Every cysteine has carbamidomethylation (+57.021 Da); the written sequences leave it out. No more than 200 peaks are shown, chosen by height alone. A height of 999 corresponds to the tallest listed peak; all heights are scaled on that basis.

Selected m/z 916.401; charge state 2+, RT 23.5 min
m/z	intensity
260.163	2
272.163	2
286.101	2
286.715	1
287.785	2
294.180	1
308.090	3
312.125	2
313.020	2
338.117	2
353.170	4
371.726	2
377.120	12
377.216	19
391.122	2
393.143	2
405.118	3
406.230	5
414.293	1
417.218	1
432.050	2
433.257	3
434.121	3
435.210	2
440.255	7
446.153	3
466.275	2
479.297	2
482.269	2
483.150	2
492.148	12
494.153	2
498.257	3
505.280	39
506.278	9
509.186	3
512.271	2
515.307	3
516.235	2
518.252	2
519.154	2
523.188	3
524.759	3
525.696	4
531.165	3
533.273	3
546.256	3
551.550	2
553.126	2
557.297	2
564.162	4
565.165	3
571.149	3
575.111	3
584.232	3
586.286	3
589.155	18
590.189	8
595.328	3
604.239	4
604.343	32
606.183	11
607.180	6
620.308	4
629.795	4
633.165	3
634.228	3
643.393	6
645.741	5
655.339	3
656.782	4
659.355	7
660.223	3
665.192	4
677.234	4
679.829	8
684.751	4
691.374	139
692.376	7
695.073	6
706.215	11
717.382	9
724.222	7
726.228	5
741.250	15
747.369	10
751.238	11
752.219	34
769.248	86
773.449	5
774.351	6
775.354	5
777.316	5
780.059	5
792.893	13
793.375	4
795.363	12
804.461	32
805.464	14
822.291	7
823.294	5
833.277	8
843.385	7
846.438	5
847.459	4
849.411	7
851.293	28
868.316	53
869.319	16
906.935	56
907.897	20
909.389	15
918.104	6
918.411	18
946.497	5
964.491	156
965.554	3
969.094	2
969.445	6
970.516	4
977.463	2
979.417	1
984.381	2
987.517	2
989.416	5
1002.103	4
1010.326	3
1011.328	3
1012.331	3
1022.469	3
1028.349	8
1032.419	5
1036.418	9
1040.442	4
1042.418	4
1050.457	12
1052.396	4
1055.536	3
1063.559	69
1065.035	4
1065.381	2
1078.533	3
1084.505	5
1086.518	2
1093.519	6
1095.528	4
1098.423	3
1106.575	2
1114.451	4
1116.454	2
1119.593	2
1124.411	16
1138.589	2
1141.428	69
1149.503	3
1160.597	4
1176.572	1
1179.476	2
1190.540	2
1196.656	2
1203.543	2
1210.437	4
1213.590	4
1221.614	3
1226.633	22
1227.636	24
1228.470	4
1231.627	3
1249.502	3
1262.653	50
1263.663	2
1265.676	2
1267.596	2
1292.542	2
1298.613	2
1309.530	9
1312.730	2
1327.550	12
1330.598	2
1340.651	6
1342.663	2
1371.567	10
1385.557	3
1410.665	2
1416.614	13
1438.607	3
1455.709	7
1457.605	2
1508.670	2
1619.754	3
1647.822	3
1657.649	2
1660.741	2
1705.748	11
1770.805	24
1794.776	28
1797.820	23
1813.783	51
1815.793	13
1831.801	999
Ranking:
* SCEDNYVCISVQTTR	high
Mods: only the fixed ones; Elemental formula: C73H118N22O29S2; Monoisotopic mass: 1830.7876 Da; Share of listed intensity explained: 69%; Taxon: Phytophthora nicotianae
Explained peaks: 1831.801 [precursor+], 964.491 [y8+], 691.374 [y6+], 769.248 [b6+], 1063.559 [y9+], 1141.428 [b9+], 868.316 [b7+], 505.280 [y4+], 752.219 [b6-NH3+], 604.343 [y5+], 804.461 [y7+], 851.293 [b7-NH3+], 1227.636 [y10+ 13C], 1226.633 [y10+], 907.897 [precursor-NH3++], 377.216 [y3+], 589.155 [b5-NH3+], 869.319 [b7+ 13C], 1124.411 [b9-NH3+], 741.250 [a6+], 805.464 [y7+ 13C], 492.148 [b4+], 1327.550 [b11+], 606.183 [b5+], 751.238 [b6-H2O+], 1309.530 [b11-H2O+], 1028.349 [b8+], 1455.709 [y12+], 692.376 [y6+ 13C], 1340.651 [y11+], 1228.470 [b10+], 1010.326 [b8-H2O+], 1011.328 [b8-H2O+ 13C], 1012.331 [b8-H2O+ 13C2], 519.154 [internal CEDN], 393.143 [internal DNY]

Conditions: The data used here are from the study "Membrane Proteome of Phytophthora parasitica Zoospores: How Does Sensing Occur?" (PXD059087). organism=Phytophthora nicotianae. Sample details: material: zoospore flagella membrane fraction; time: zoospore stage; medium: V8 liquid medium, then 2% water agar for 7 days, zoospores released in water; extract: membrane-enriched (Mem-PER), SDS-PAGE gel band in-gel tryptic digest. The protease used was trypsin. Spectra were acquired on timsTOF Pro.